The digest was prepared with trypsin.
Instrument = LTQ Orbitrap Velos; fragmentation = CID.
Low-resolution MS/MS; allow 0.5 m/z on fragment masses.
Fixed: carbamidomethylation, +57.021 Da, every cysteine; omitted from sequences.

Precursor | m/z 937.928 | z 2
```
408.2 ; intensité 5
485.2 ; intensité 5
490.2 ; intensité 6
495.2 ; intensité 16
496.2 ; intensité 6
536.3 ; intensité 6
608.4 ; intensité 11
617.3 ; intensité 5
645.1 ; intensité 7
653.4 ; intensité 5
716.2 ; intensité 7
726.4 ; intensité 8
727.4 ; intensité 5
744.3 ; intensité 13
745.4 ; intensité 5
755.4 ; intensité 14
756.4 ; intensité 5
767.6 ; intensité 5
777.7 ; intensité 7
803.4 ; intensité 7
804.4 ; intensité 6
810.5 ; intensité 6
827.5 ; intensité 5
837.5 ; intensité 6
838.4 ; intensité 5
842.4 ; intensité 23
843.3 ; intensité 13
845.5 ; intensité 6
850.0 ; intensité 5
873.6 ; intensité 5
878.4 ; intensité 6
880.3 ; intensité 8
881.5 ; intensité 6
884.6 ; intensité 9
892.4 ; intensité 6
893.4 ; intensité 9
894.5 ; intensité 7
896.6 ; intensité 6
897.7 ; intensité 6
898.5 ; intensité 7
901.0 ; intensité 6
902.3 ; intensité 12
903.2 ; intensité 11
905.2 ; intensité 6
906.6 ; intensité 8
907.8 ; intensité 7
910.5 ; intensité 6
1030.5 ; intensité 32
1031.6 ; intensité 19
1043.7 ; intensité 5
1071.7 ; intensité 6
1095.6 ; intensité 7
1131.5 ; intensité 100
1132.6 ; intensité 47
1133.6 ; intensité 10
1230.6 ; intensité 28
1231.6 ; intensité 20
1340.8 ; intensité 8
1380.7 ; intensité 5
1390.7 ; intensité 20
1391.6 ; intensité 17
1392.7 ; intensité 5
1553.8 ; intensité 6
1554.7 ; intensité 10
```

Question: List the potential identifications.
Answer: TGYYCVTTSSFISSSSK (confidence 0.99)

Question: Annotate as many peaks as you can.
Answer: y4 (408.2) | y5 (495.2) | y6 (608.4) | y7 (755.4) | y8 (842.4) | y10 (1030.5) | y11 (1131.5) | y12 (1230.6) | y13 (1390.7) | y14 (1553.8) | b4 (485.2) | b5 (645.1) | b6 (744.3) | b7 (845.5) | b12 (1380.7) | b14 (1554.7) | b6-H2O (726.4) | b7-H2O (827.5) | a5 (617.3) | y5 M+1 (496.2) | b6-H2O M+1 (727.4) | b6 M+1 (745.4) | y7 M+1 (756.4) | y8 M+1 (843.3) | y10 M+1 (1031.6) | y11 M+1 (1132.6) | y12 M+1 (1231.6) | y13 M+1 (1391.6)

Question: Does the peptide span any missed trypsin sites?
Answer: No missed sites.

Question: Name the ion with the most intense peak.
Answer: The peak at m/z 1131.5 is assigned to y11, which represents the last 11 residues (TTSSFISSSSK), charge 1+.

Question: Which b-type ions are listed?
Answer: b4, b5, b6, b7, b12 and b14.

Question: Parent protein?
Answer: Uncharacterized membrane protein YHL071W (YHL017W, P38745), residues 154 to 170.